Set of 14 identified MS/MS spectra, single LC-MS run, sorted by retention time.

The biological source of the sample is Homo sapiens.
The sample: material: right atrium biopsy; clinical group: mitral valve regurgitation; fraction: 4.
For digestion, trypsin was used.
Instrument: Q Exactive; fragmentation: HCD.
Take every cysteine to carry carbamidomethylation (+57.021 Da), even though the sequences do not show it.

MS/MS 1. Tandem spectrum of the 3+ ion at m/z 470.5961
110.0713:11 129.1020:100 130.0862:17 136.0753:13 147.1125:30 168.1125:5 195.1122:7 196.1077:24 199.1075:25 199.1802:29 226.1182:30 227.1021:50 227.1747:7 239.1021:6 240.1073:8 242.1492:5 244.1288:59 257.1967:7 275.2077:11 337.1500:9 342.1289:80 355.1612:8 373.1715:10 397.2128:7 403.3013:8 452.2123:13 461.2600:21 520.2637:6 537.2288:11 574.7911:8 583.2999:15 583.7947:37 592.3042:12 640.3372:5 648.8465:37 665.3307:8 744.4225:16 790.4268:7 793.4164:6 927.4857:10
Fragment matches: imm H = 110.0713 | y1-H2O = 129.1020 | y1-NH3 = 130.0862 | y1 = 147.1125 | a2 = 199.1802 | b2 = 227.1747 | y2-H2O = 257.1967 | y2 = 275.2077 | y3 = 403.3013 | y9-H2O^2 = 583.2999 | y9-NH3^2 = 583.7947 | y9^2 = 592.3042 | y10-NH3^2 = 640.3372 | y10^2 = 648.8465 | y6 = 790.4268 | y7 = 927.4857
Proposed peptides:
1. ILQQHEEEKKK	firm, 99%
PTMs: none | Taxon: Homo sapiens

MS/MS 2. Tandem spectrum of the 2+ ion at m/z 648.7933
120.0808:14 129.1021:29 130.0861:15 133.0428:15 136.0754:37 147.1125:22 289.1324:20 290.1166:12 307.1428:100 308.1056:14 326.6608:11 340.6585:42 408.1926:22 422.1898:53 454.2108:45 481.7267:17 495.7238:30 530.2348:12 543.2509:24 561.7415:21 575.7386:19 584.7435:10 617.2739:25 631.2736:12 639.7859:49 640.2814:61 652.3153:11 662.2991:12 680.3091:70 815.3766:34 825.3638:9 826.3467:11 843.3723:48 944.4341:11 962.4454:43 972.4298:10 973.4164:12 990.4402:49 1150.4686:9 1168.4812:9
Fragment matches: imm F = 120.0808 | y1-H2O = 129.1021 | y1-NH3 = 130.0861 | imm C(cam) = 133.0428 | imm Y = 136.0754 | y1 = 147.1125 | y2-H2O = 289.1324 | y2-NH3 = 290.1166 | y2 = 307.1428 | internal FC = 308.1056 | b5^2 = 340.6585 | b6^2 = 422.1898 | y3 = 454.2108 | b7^2 = 495.7238 | b4 = 543.2509 | b8^2 = 575.7386 | y4 = 617.2739 | prec-H2O^2 = 639.7859 | prec-NH3^2 = 640.2814 | a5 = 652.3153 | b5-H2O = 662.2991 | b5 = 680.3091 | a6 = 815.3766 | b6-H2O = 825.3638 | b6-NH3 = 826.3467 | b6 = 843.3723 | a7 = 962.4454 | b7-H2O = 972.4298 | b7-NH3 = 973.4164 | b7 = 990.4402 | b8 = 1150.4686
Proposed peptides:
1. QREEHYFCK	firm, 99%
PTMs: only the fixed ones | Taxon: Homo sapiens

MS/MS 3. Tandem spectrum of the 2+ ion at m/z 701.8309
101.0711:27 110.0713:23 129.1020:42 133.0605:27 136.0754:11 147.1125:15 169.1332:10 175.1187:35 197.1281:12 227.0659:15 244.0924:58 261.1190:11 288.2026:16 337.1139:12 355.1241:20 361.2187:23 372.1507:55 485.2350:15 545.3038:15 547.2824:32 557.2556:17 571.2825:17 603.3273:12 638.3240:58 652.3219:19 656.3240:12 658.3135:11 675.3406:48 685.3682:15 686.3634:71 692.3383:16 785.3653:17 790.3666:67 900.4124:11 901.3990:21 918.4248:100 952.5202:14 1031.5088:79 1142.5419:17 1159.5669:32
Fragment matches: imm Q = 101.0711 | y1 = 175.1187 | b2-NH3 = 227.0659 | b2 = 244.0924 | b3-NH3 = 355.1241 | y3 = 361.2187 | b3 = 372.1507 | b4 = 485.2350 | y5 = 547.2824 | y10-H2O^2 = 571.2825 | y6-NH3 = 658.3135 | y6 = 675.3406 | y7 = 790.3666 | y8-H2O = 900.4124 | y8-NH3 = 901.3990 | y8 = 918.4248 | y9 = 1031.5088 | y10-NH3 = 1142.5419 | y10 = 1159.5669
Proposed peptides:
1. DQQLQDQGESVR	firm, 99%
PTMs: none | Taxon: Homo sapiens

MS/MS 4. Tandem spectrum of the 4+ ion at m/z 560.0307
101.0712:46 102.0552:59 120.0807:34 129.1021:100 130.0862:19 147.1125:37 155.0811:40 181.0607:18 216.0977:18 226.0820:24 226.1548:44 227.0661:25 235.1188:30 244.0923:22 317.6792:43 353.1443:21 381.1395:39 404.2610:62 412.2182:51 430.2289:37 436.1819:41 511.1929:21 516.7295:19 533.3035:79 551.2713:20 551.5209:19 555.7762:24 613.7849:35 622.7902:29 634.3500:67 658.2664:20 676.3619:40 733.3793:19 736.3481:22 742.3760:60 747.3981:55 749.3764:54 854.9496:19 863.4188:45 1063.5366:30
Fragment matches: a1 = 101.0712 | imm E = 102.0552 | y1-H2O = 129.1021 | y1-NH3 = 130.0862 | y1 = 147.1125 | internal GP = 155.0811 | a2 = 216.0977 | b2-H2O = 226.0820 | internal PK = 226.1548 | b2-NH3 = 227.0661 | internal PH = 235.1188 | b2 = 244.0923 | y5^2 = 317.6792 | b4-NH3 = 381.1395 | y3 = 404.2610 | b5-H2O = 511.1929 | y4 = 533.3035 | prec-NH3^4 = 555.7762 | b12-NH3^2 = 622.7902 | y5 = 634.3500 | b7-H2O = 736.3481 | y13^2 = 742.3760 | y6 = 749.3764 | y15^2 = 854.9496 | y7 = 863.4188 | y9 = 1063.5366
Proposed peptides:
1. QDGPMPKPHSVSLNDTETRK	firm, 99%
PTMs: none | Taxon: Homo sapiens

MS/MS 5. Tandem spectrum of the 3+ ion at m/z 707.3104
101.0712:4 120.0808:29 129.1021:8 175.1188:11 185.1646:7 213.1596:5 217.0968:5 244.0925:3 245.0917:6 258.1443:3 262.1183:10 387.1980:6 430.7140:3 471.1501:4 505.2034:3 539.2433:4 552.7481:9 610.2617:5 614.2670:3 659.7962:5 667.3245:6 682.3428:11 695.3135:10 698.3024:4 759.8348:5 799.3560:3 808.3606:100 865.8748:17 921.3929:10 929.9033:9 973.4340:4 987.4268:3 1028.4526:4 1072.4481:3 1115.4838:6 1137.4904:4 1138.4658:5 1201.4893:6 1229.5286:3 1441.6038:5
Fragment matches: imm Q = 101.0712 | imm F = 120.0808 | y1 = 175.1188 | internal QD = 244.0925 | b2-NH3 = 245.0917 | b2 = 262.1183 | y3 = 387.1980 | y7^2 = 430.7140 | b4 = 505.2034 | y9^2 = 552.7481 | y10^2 = 610.2617 | y11^2 = 659.7962 | y12^2 = 695.3135 | y13^2 = 759.8348 | y14-H2O^2 = 799.3560 | y14^2 = 808.3606 | y15^2 = 865.8748 | y16-NH3^2 = 921.3929 | y16^2 = 929.9033
Proposed peptides:
1. FNQDPEAVDEDRSTEPDR	firm, 99%
PTMs: none | Taxon: Homo sapiens

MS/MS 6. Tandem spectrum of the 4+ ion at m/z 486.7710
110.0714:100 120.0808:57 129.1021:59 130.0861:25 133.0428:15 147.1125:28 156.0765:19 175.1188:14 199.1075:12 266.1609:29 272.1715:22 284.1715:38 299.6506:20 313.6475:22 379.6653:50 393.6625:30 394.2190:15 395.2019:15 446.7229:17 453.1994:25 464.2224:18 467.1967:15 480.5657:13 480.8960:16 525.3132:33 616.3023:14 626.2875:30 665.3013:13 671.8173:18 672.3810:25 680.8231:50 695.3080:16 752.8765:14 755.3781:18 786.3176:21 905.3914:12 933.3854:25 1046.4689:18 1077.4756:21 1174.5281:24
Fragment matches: imm H = 110.0714 | y1 = 175.1188 | y7^2 = 446.7229 | y13^2 = 752.8765 | y6 = 755.3781
Proposed peptides:
1. VKVLGDVIEVHGKHEER	good, 90%
PTMs: none | Taxon: Homo sapiens

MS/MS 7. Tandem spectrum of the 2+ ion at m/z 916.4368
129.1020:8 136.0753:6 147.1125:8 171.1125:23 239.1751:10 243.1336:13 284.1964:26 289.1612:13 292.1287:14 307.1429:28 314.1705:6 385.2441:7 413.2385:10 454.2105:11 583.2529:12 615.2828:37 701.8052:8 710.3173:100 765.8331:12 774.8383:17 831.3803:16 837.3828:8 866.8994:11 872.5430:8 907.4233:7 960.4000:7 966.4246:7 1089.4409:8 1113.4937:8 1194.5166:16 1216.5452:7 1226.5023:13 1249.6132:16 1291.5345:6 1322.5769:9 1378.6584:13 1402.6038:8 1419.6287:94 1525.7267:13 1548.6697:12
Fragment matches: y1-H2O = 129.1020 | y1 = 147.1125 | b2 = 171.1125 | internal IE = 243.1336 | b3 = 284.1964 | y2 = 307.1429 | internal AIE = 314.1705 | a4 = 385.2441 | b4 = 413.2385 | y3 = 454.2105 | y4 = 583.2529 | y12-NH3^2 = 701.8052 | y12^2 = 710.3173 | y13-H2O^2 = 765.8331 | y13^2 = 774.8383 | y14^2 = 831.3803 | y15^2 = 866.8994 | prec-H2O^2 = 907.4233 | y9 = 1194.5166 | b12 = 1249.6132 | y11 = 1322.5769 | b13 = 1378.6584 | y12-NH3 = 1402.6038 | y12 = 1419.6287 | b14 = 1525.7267 | y13 = 1548.6697
Proposed peptides:
1. VAIEPGAPRENDEFCK	firm, 99%
PTMs: only the fixed ones | Taxon: Homo sapiens

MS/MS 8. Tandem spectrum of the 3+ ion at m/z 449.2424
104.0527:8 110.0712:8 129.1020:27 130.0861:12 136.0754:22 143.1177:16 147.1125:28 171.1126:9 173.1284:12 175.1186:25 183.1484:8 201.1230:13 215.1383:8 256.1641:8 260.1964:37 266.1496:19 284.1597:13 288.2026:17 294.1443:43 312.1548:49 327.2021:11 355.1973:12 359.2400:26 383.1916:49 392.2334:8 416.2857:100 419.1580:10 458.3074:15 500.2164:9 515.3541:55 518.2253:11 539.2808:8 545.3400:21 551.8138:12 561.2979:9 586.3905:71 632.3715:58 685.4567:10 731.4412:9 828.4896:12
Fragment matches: imm M = 104.0527 | a2 = 173.1284 | y1 = 175.1186 | b2 = 201.1230 | internal PVS-H2O = 266.1496 | internal PVS = 284.1597 | y2 = 288.2026 | internal APVS = 355.1973 | y3 = 359.2400 | internal DAPV = 383.1916 | internal TMDA = 419.1580 | y4 = 458.3074 | b5-H2O = 500.2164 | b5 = 518.2253 | y5 = 545.3400 | y6 = 632.3715 | y7 = 731.4412 | y8 = 828.4896
Proposed peptides:
1. VTMDAPVSSVALR	firm, 99%
PTMs: none | Taxon: Homo sapiens

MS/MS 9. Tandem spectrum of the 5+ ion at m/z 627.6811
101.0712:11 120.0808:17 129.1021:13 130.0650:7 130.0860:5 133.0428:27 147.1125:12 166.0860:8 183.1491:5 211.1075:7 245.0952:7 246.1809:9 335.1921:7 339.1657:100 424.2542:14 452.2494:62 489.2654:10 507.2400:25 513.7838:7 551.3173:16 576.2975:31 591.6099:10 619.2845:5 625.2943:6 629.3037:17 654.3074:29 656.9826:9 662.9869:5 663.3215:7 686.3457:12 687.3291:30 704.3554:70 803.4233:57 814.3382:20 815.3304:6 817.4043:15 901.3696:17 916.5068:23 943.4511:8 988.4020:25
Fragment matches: imm F = 120.0808 | y1-H2O = 129.1021 | y1-NH3 = 130.0860 | imm C(cam) = 133.0428 | y1 = 147.1125 | a2 = 183.1491 | y3 = 335.1921 | y5 = 507.2400 | b16^3 = 629.3037 | y6 = 654.3074 | b17^3 = 662.9869 | b17^3 13C = 663.3215 | y7 = 814.3382 | y8 = 901.3696 | b16^2 = 943.4511 | y9 = 988.4020
Proposed peptides:
1. LPM[Oxidation]PNLKDELHHSGWNTCSSCFGDSTK	good, 90%
PTMs: oxidation on M3 | Taxon: Homo sapiens

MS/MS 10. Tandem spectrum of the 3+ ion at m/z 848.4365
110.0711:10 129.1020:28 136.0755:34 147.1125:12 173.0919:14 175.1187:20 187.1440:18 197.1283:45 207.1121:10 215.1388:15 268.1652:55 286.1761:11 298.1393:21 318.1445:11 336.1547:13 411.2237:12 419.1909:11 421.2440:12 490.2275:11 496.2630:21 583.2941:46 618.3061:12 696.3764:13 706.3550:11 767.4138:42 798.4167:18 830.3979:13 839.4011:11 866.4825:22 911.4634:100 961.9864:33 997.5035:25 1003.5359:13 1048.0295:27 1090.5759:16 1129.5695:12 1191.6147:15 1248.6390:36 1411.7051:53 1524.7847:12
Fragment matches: imm H = 110.0711 | imm Y = 136.0755 | internal TA = 173.0919 | y1 = 175.1187 | a2 = 187.1440 | b2-H2O = 197.1283 | b2 = 215.1388 | b3-H2O = 268.1652 | b3 = 286.1761 | internal PEA = 298.1393 | internal TAY-H2O = 318.1445 | internal TAY = 336.1547 | internal PEAI = 411.2237 | y4 = 496.2630 | y5 = 583.2941 | y6 = 696.3764 | y13^2 = 706.3550 | y7 = 767.4138 | y15^2 = 798.4167 | b16-H2O^2 = 830.3979 | b16^2 = 839.4011 | y8 = 866.4825 | y17^2 = 911.4634 | y18^2 = 961.9864 | y19^2 = 997.5035 | y9 = 1003.5359 | y20^2 = 1048.0295 | y10 = 1090.5759 | y21^2 = 1129.5695 | y11 = 1191.6147 | y12 = 1248.6390 | y13 = 1411.7051 | y14 = 1524.7847
Proposed peptides:
1. LTAYTATPEAIYGTSHVAISPSHR	firm, 99%
PTMs: none | Taxon: Homo sapiens

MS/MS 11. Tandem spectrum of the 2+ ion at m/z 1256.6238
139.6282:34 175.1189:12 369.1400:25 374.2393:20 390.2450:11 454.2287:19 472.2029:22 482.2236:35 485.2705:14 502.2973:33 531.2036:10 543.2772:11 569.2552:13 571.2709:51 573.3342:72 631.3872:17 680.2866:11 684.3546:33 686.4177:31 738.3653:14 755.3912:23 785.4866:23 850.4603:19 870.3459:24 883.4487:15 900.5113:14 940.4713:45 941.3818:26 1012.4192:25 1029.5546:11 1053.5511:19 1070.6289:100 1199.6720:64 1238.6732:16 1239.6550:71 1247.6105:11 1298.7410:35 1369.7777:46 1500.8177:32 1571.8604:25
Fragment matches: y1 = 175.1189 | b4 = 369.1400 | y3 = 390.2450 | a5 = 454.2287 | b5 = 482.2236 | b6 = 569.2552 | y5 = 631.3872 | b7-H2O = 680.2866 | y16^2 = 850.4603 | b9 = 870.3459 | b10 = 941.3818 | b11 = 1012.4192 | y9 = 1070.6289 | y10 = 1199.6720 | prec-H2O^2 = 1247.6105 | y11 = 1298.7410 | y12 = 1369.7777 | y13 = 1500.8177 | y14 = 1571.8604
Proposed peptides:
1. [Gln->pyro-Glu]-QAEGLSEDGAAMAVEPTQIQLSKR	firm, 99%
PTMs: cyclisation to pyroglutamate on the N-terminus | Taxon: Homo sapiens

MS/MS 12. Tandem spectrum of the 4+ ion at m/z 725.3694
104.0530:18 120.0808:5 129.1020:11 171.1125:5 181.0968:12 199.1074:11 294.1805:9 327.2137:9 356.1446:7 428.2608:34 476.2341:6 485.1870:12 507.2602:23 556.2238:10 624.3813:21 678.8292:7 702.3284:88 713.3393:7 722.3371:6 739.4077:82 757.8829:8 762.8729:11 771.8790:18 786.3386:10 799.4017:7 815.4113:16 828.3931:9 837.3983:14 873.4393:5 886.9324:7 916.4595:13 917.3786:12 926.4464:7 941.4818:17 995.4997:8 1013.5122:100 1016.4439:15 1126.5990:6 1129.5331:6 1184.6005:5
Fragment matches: imm M = 104.0530 | b2-NH3^2 = 120.0808 | y1-H2O = 129.1020 | internal VA = 171.1125 | internal TP-H2O = 181.0968 | internal TP = 199.1074 | b3 = 327.2137 | internal PEE = 356.1446 | b4 = 428.2608 | y4 = 476.2341 | internal PEEE = 485.1870 | y9^2 = 507.2602 | internal PEEEA = 556.2238 | b6 = 624.3813 | b12^2 = 678.8292 | y6 = 702.3284 | b13-H2O^2 = 713.3393 | b7 = 739.4077 | b14-H2O^2 = 762.8729 | b14^2 = 771.8790 | y7 = 815.4113 | b15-H2O^2 = 828.3931 | b15^2 = 837.3983 | b16^2 = 886.9324 | y8 = 916.4595 | b8 = 941.4818 | y9-H2O = 995.4997 | y9 = 1013.5122 | y10 = 1126.5990 | y20-NH3^2 = 1129.5331 | b10 = 1184.6005
Proposed peptides:
1. RVATPVDW[Oxidation]KDGDSVMVLPTIPEEEAK	firm, 99%
PTMs: oxidation on W8 | Taxon: Homo sapiens

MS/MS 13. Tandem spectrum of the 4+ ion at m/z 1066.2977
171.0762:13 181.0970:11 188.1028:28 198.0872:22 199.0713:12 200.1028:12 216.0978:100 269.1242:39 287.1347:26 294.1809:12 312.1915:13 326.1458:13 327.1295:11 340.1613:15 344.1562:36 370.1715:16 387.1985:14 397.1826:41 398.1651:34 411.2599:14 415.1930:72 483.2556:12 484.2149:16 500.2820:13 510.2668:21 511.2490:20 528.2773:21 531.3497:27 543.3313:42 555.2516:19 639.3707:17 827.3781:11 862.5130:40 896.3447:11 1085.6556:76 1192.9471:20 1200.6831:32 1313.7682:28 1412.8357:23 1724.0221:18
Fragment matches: a2 = 188.1028 | b2-H2O = 198.0872 | b2-NH3 = 199.0713 | internal AGA = 200.1028 | b2 = 216.0978 | b3-H2O = 269.1242 | b3 = 287.1347 | internal PTI-H2O = 294.1809 | internal PTI = 312.1915 | b4-H2O = 326.1458 | b4-NH3 = 327.1295 | b4 = 344.1562 | a5 = 387.1985 | b5-H2O = 397.1826 | b5-NH3 = 398.1651 | internal PTIV = 411.2599 | b5 = 415.1930 | a6 = 500.2820 | b6-H2O = 510.2668 | b6-NH3 = 511.2490 | b6 = 528.2773 | y5 = 531.3497 | y10^2 = 543.3313 | internal PTIVLD = 639.3707 | y16^2 = 862.5130 | y10 = 1085.6556 | y32^3 = 1192.9471 | y11 = 1200.6831 | y12 = 1313.7682 | y13 = 1412.8357 | y16 = 1724.0221
Proposed peptides:
1. NTAGAISAPSESTETIICKDEYEAPTIVLDPTIKDGLTIK	good, 90%
PTMs: only the fixed ones | Taxon: Homo sapiens

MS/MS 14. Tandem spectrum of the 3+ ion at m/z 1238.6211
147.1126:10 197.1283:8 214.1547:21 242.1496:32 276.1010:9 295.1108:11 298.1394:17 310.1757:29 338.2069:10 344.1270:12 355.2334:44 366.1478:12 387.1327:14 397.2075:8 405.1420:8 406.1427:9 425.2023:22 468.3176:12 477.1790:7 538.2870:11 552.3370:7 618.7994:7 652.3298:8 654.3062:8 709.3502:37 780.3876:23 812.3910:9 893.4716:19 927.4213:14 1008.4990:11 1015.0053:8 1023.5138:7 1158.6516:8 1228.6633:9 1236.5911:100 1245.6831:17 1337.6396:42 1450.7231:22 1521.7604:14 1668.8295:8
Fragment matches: y1 = 147.1126 | a2 = 214.1547 | b2 = 242.1496 | internal QM[Oxidation] = 276.1010 | internal M[Oxidation]F = 295.1108 | internal PAE = 298.1394 | y2 = 310.1757 | b3-NH3 = 338.2069 | internal PMD = 344.1270 | b3 = 355.2334 | internal M[Oxidation]FA = 366.1478 | internal EQM[Oxidation]-H2O = 387.1327 | internal PAEV = 397.2075 | internal EQM[Oxidation] = 405.1420 | y3 = 425.2023 | b4 = 468.3176 | y4 = 538.2870 | b5-NH3 = 552.3370 | y11^2 = 618.7994 | y5 = 652.3298 | internal PAEVEQ = 654.3062 | y6 = 709.3502 | y7 = 780.3876 | y8 = 893.4716 | y9 = 1008.4990 | b18-NH3^2 = 1015.0053 | b18^2 = 1023.5138 | b10 = 1158.6516 | b11-NH3 = 1228.6633 | y11 = 1236.5911 | b11 = 1245.6831 | y12 = 1337.6396 | y13 = 1450.7231 | y14 = 1521.7604 | y15 = 1668.8295
Proposed peptides:
1. QLLLTQADKFSPAEVEQM[Oxidation]FALTPMDLAGNIDYK	firm, 99%
PTMs: oxidation on M18 | Taxon: Homo sapiens